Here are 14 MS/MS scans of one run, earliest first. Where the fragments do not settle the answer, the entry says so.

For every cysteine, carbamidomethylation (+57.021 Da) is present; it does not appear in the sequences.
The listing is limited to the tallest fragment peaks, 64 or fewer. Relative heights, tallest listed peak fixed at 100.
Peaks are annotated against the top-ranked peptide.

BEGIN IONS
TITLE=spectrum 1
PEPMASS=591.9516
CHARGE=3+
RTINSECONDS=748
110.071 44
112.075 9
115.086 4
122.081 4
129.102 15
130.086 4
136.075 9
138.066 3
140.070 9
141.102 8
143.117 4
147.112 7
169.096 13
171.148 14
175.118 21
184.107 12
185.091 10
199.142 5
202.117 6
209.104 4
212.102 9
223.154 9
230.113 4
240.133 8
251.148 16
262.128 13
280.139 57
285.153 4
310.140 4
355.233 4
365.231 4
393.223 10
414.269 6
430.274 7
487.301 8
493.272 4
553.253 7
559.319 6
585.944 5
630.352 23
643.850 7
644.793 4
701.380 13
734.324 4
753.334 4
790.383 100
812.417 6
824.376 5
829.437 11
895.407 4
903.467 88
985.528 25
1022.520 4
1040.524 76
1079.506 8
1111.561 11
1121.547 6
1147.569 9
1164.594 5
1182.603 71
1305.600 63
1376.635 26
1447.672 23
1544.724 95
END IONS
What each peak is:
mz,ion
175.118,y1
1079.506,y8
1305.600,y10
1376.635,y11
1447.672,y12
1544.724,y13
230.113,b2
644.793,y10-NH3++
212.102,b2-H2O
310.140,b3-NH3
202.117,a2
585.944,precursor-H2O+++
240.133,int. PAA
136.075,imm. Y
Peptide call: QTPAAPETEEEPYRR - very likely
Modifications: none
Elemental formula: C75H116N22O28
Species: Mus musculus
Likely interfering peptide: AAHLCAEAALR (2+, m/z 591.81): b3 280.139, b4 393.223, y4 430.274, b5 553.253, y5 559.319, y6 630.352, b7 753.334, y7 790.383, b9 895.407, y8 903.467, y9 1040.524, y10 1111.561

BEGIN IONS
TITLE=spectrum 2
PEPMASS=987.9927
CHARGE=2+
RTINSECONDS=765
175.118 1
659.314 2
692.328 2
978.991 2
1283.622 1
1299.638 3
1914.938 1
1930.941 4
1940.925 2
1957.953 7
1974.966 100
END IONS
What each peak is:
mz,ion
175.118,y1
692.328,y5
659.314,b6
1299.638,y11-NH3
978.991,precursor-H2O++
1974.966,precursor
Peptide call: GIYSHTPVSQGRPEQYR - toss-up

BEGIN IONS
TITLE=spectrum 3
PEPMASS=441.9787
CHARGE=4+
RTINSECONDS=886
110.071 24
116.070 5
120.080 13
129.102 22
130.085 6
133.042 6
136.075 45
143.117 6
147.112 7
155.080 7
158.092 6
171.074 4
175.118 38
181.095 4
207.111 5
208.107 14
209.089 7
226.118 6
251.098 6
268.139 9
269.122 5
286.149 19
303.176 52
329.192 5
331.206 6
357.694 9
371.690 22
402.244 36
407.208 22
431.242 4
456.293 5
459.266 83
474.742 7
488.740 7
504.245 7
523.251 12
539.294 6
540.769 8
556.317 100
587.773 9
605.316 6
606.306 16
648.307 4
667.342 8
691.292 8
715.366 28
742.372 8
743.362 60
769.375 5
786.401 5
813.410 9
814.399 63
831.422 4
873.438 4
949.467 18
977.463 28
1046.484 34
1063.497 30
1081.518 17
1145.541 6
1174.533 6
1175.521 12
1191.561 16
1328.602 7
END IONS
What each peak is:
mz,ion
175.118,y1
303.176,y2
402.244,y3
459.266,y4
556.317,y5
226.118,b2
831.422,b7
1081.518,b9
158.092,y1-NH3
286.149,y2-NH3
539.294,y5-NH3
208.107,b2-H2O
209.089,b2-NH3
605.316,b5-H2O
606.306,b5-NH3
742.372,b6-H2O
743.362,b6-NH3
371.690,b6-H2O++
813.410,b7-H2O
814.399,b7-NH3
407.208,b7-H2O++
977.463,b8-NH3
488.740,b8-H2O++
1063.497,b9-H2O
1191.561,b10-H2O
155.080,int. PG
110.071,imm. H
120.080,imm. F
136.075,imm. Y
Peptide call: QPHLFHAYSQPGVQR - near certain
Modifications: none
Elemental formula: C80H117N25O21
Species: Mus musculus

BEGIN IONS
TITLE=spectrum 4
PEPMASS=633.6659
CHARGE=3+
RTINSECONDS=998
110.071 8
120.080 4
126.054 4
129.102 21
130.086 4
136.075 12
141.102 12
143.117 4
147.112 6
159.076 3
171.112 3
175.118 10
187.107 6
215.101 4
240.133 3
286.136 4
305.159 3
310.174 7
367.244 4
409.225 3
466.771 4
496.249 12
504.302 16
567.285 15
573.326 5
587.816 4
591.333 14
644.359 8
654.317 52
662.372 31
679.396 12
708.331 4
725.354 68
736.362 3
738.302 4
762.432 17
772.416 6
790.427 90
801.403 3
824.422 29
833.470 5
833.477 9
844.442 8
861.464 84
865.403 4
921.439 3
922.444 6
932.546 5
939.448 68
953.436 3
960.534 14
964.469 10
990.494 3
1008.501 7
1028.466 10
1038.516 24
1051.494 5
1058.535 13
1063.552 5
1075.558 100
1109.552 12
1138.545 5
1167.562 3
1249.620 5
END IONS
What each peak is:
mz,ion
175.118,y1
496.249,y4
567.285,y5
654.317,y6
725.354,y7
824.422,y8
939.448,y9
1038.516,y10
1109.552,y11
367.244,b3
504.302,b4
591.333,b5
662.372,b6
790.427,b7
861.464,b8
960.534,b9
1075.558,b10
587.816,b11++
305.159,y2-NH3
708.331,y7-NH3
921.439,y9-H2O
573.326,b5-H2O
644.359,b6-H2O
772.416,b7-H2O
844.442,b8-NH3
1058.535,b10-NH3
762.432,a7
833.470,a8
143.117,int. AV-CO
159.076,int. SA
171.112,int. AV
187.107,int. VD-CO
215.101,int. VD
286.136,int. AVD
110.071,imm. H
120.080,imm. F
Peptide call: RPLHSAQAVDVASASSFR - near certain
Modifications: none
Elemental formula: C81H131N27O26
Species: Mus musculus

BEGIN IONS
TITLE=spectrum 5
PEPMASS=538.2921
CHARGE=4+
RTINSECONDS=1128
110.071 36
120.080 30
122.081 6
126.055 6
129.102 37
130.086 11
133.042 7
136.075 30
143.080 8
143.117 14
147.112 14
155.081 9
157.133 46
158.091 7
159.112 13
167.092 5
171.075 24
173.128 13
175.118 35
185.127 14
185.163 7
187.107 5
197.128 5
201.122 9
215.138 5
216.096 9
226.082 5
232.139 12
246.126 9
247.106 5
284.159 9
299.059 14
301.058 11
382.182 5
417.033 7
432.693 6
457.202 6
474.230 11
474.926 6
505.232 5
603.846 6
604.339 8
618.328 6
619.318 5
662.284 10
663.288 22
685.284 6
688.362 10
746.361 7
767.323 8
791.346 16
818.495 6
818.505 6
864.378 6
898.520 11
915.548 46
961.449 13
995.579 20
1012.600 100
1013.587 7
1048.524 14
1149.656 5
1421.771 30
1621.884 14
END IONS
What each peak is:
mz,ion
175.118,y1
818.495,y7
915.548,y8
1012.600,y9
1149.656,y10
603.846,y11++
1421.771,y13
1621.884,y15
185.127,b2
158.091,y1-NH3
898.520,y8-NH3
995.579,y9-NH3
157.133,a2
173.128,int. SI-CO
197.128,int. PV
201.122,int. SI
216.096,int. NT
110.071,imm. H
Peptide call: ALENTSISQGHPPPVPRPPR - very likely
Modifications: none
Elemental formula: C94H152N30O28
Species: Mus musculus

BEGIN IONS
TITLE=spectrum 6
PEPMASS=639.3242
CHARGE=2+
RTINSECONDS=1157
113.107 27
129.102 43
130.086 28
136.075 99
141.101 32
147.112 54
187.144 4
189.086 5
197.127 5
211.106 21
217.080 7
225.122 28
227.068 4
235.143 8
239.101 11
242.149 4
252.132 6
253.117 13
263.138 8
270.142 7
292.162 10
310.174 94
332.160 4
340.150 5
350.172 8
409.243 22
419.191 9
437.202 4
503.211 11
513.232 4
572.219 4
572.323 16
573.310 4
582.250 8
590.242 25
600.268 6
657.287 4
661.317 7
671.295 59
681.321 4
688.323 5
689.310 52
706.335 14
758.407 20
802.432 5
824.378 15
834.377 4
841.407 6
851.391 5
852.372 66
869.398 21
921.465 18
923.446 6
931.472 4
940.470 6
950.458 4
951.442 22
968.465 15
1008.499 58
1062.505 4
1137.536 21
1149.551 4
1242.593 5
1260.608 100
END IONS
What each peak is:
mz,ion
147.112,y1
851.391,y7
950.458,y8
689.310,b6
129.102,y1-H2O
130.086,y1-NH3
834.377,y7-NH3
310.174,b3-H2O
409.243,b4-H2O
671.295,b6-H2O
Peptide call: LVDVM[+15.9949]DVNTQK - very likely
Modifications: oxidation on M5
Elemental formula: C53H92N14O20S
Species: Mus musculus

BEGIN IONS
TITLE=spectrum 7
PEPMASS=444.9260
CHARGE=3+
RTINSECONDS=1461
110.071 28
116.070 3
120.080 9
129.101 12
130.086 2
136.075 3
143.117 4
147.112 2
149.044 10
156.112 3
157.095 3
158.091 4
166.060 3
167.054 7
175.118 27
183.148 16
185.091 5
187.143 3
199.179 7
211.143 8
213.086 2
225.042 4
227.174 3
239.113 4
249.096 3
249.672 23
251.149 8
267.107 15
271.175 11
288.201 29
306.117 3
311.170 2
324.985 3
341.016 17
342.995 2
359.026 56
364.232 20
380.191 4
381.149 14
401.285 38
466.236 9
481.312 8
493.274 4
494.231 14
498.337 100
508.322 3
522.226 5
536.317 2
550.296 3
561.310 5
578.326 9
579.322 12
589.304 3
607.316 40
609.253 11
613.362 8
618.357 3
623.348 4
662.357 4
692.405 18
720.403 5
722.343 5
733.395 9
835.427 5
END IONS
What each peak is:
mz,ion
175.118,y1
288.201,y2
401.285,y3
498.337,y4
249.672,y4++
613.362,y5
227.174,b2
364.232,b3
493.274,b4
550.296,b5
607.316,b6
720.403,b7
835.427,b8
158.091,y1-NH3
271.175,y2-NH3
481.312,y4-NH3
589.304,b6-H2O
199.179,a2
579.322,a6
692.405,a7
183.148,int. PI-CO
185.091,int. DP-CO
211.143,int. PI
213.086,int. DP
239.113,int. HE-CO
249.096,int. HE-H2O
251.149,int. IH
267.107,int. HE
380.191,int. IHE
381.149,int. HEGG
110.071,imm. H
Peptide call: IIHEGGIDPILR - near certain
Modifications: none
Elemental formula: C60H101N17O17
Species: Mus musculus

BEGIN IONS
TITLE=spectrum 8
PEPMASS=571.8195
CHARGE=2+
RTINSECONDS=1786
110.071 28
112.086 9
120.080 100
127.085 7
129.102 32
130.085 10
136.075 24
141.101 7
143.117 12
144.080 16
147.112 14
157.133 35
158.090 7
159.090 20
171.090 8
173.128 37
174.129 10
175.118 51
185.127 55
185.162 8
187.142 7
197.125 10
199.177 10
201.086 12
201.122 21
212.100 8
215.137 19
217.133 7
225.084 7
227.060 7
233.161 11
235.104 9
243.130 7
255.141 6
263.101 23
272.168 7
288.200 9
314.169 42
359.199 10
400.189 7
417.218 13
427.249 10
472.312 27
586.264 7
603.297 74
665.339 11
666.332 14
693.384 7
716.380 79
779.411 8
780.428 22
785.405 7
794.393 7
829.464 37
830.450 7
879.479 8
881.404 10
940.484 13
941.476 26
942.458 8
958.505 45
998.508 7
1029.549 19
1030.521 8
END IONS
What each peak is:
mz,ion
175.118,y1
417.218,y3
603.297,y4
716.380,y5
829.464,y6
958.505,y7
1029.549,y8
185.127,b2
314.169,b3
427.249,b4
158.090,y1-NH3
400.189,y3-NH3
586.264,y4-NH3
941.476,y7-NH3
157.133,a2
201.086,int. AE
112.086,imm. R-NH3
159.090,imm. W
Peptide call: LAEIIWQNR - near certain
Modifications: none
Elemental formula: C52H83N15O14

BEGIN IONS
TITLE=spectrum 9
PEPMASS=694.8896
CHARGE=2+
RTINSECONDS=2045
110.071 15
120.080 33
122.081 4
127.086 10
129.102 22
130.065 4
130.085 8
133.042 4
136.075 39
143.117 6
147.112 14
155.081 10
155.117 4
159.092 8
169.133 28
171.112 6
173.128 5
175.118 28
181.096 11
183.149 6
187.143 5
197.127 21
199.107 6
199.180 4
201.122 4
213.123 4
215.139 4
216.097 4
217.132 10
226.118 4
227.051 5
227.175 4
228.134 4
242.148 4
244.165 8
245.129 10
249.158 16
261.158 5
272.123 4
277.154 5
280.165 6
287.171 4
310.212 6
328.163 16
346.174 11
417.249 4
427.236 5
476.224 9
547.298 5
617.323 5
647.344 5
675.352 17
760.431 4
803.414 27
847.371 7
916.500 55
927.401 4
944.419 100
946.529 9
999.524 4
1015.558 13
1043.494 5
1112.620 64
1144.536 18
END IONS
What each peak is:
mz,ion
175.118,y1
547.298,y4
675.352,y5
803.414,y6
916.500,y7
1015.558,y8
1112.620,y9
277.154,b2
249.158,a2
310.212,int. PVL
133.042,imm. C(cam)
136.075,imm. Y
Peptide call: LYPVLQQCLVR - near certain
Modifications: only the fixed ones
Elemental formula: C63H105N17O16S
Species: Mus musculus
Likely interfering peptide: FPTVPGAQDWDR (2+, m/z 694.83): b2 245.129, b3 346.174, y3 476.224, y8 944.419, y10 1144.536

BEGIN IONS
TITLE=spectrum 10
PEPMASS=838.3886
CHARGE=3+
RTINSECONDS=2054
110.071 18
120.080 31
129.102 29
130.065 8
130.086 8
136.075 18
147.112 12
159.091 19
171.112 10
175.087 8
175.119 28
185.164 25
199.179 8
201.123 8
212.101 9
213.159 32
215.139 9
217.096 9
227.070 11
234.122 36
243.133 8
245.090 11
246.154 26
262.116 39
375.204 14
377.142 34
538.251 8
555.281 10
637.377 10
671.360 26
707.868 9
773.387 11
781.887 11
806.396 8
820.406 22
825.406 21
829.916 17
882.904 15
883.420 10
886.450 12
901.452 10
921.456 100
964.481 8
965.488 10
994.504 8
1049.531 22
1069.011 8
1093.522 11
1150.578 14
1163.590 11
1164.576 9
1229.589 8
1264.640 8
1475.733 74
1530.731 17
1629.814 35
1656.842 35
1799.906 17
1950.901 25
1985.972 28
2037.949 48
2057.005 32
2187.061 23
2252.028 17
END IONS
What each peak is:
mz,ion
175.119,y1
921.456,y7
1163.590,y9
1264.640,y10
1475.733,y12
781.887,y13++
825.406,y14++
882.904,y15++
1950.901,y16
2037.949,y17
1069.011,y18++
2252.028,y19
262.116,b2
377.142,b3
245.090,b2-NH3
234.122,a2
212.101,int. PN
120.080,imm. F
136.075,imm. Y
159.091,imm. W
Peptide call: NFDVSWDSSPNTNKPCLNVYR - near certain
Modifications: only the fixed ones
Elemental formula: C109H161N31O36S
Species: Mus musculus

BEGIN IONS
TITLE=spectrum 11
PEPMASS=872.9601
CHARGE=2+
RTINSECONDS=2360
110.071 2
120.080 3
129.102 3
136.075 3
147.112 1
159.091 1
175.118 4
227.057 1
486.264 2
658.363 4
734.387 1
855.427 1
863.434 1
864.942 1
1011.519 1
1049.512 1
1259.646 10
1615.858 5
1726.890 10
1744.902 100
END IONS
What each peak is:
mz,ion
175.118,y1
734.387,y6
863.434,y7
1049.512,y8
1259.646,y10
1615.858,y13
486.264,b4
1011.519,b8
1744.902,precursor
120.080,imm. F
159.091,imm. W
Peptide call: ESLRPLWEQVQGFR - very likely
Modifications: none
Elemental formula: C79H121N23O22
Species: Mus musculus

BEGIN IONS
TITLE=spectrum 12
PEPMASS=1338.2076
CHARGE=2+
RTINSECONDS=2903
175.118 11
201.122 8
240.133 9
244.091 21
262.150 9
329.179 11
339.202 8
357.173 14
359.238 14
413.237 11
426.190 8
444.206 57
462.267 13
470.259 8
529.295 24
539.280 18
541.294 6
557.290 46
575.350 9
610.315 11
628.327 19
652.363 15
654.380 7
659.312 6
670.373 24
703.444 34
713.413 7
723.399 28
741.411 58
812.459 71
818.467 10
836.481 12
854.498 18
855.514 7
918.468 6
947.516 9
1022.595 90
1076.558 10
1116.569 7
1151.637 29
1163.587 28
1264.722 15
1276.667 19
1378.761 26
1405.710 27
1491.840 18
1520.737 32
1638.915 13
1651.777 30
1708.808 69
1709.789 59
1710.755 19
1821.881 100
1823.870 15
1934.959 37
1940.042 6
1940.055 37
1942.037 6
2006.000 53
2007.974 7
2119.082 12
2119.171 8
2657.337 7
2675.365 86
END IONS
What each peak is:
mz,ion
175.118,y1
359.238,y3
812.459,y8
1022.595,y10
1151.637,y11
1264.722,y12
1378.761,y13
1491.840,y14
1638.915,y15
1940.055,y18
240.133,b3-H2O
339.202,b4-H2O
357.173,int. NLE
413.237,int. LDAL
470.259,int. LNLE
Peptide call: VASVYESPGFFLNLEPIPGALDALR - very likely
Modifications: none
Elemental formula: C125H191N29O36
Species: Mus musculus

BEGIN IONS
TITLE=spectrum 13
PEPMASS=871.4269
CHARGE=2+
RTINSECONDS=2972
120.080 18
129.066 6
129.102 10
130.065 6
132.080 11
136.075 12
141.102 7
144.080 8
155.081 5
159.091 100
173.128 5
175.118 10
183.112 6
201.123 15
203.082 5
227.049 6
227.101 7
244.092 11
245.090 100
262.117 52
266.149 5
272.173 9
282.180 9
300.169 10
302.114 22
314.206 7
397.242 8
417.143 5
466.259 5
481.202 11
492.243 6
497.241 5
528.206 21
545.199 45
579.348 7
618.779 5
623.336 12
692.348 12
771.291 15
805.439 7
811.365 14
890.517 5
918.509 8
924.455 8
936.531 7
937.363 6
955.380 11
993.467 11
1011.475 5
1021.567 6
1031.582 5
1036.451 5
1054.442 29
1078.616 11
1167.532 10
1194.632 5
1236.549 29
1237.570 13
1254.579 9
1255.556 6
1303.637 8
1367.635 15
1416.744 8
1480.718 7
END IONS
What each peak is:
mz,ion
262.117,y2
129.066,b2
244.092,b3
545.199,b6
771.291,b8
955.380,b10
1054.442,b11
1167.532,b12
1254.579,b13
1367.635,b14
1480.718,b15
481.202,b6-CH4SO
937.363,b10-H2O
1036.451,b11-H2O
1236.549,b13-H2O
1303.637,b14-CH4SO
155.081,int. PG
173.128,int. LS-CO
183.112,int. LS-H2O
201.123,int. LS
227.101,int. PE
272.173,int. LW-CO
300.169,int. LW
302.114,int. PGM[+15.9949]
314.206,int. LSL
397.242,int. PSVL
417.143,int. DPGM[+15.9949]
528.206,int. PGM[+15.9949]PE
623.336,int. PEPSVL
159.091,imm. W
Peptide call: GADPGM[+15.9949]PEPSVLSLLWG - near certain
Modifications: oxidation on M6
Elemental formula: C78H120N18O25S
Species: Mus musculus

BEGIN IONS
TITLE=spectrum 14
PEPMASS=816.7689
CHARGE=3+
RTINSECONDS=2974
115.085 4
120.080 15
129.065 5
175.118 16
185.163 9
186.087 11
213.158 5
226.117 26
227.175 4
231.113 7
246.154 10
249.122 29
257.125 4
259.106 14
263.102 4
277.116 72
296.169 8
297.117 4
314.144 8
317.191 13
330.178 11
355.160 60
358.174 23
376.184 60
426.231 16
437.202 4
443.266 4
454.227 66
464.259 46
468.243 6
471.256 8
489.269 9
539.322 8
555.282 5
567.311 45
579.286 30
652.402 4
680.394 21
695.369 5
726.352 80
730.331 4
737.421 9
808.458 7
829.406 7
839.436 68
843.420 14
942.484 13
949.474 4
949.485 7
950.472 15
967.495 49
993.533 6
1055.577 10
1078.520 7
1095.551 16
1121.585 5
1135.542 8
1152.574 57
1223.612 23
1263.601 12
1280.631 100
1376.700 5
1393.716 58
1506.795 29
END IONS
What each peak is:
mz,ion
175.118,y1
246.154,y2
317.191,y3
464.259,y4
579.286,y5
726.352,y6
839.436,y7
967.495,y8
1095.551,y9
1152.574,y10
1223.612,y11
1280.631,y12
1393.716,y13
1506.795,y14
277.116,b2
376.184,b3
489.269,b4
843.420,b7
942.484,b8
1055.577,b9
949.485,y8-H2O
950.472,y8-NH3
1078.520,y9-NH3
1135.542,y10-NH3
1263.601,y12-NH3
1376.700,y13-NH3
259.106,b2-H2O
358.174,b3-H2O
471.256,b4-H2O
249.122,a2
129.065,int. GA
185.163,int. VI-CO
186.087,int. GQ
213.158,int. VI
226.117,int. PQ
227.175,int. IL
257.125,int. QQ
263.102,int. FD
314.144,int. GQQ
355.160,int. PQE
454.227,int. PQEV
468.243,int. IPQE
567.311,int. PQEVI
680.394,int. PQEVIL
120.080,imm. F
Peptide call: EFVIPQEVILGAGQQLFDFAAR - near certain
Modifications: none
Elemental formula: C114H174N28O32
Species: Mus musculus

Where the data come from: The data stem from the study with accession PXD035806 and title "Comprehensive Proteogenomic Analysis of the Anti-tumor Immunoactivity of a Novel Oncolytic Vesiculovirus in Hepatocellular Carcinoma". Species sampled: Mus musculus. Proteomic profiling of mouse tumor and tissue samples after treatment with the oncolytic Jurona virus in hepatocellular carcinoma models. Treated tumors are compared with PBS-injected controls, and some groups also received anti-PD-1. FFPE tissue deparaffinized with xylene, lysed in SDS, FASP digestion with trypsin; C18 nanoLC 60 min gradient; Orbitrap Exploris 480, DDA, HCD. Conditions of this sample: extract: FFPE tissue, SDS lysis, FASP trypsin digestion. Digested with trypsin. Tandem mass spectra were obtained on Orbitrap Exploris 480.